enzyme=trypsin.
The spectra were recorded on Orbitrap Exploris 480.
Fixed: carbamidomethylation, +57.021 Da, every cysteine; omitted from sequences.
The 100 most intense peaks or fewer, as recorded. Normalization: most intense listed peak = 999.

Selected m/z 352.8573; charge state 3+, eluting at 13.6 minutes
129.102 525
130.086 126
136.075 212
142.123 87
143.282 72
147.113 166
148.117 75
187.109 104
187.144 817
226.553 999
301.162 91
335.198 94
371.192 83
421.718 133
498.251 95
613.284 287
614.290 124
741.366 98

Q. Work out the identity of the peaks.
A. y1-H2O 129.10, y1-NH3 130.09, imm Y 136.08, y1 147.11, a2 187.14, y3 335.20, y6++ 371.19, y7++ 421.72, y4 498.25, y5 613.28, y5 isotope 614.29, y6 741.37

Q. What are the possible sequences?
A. TITKDYSTK
Confidence: 0.99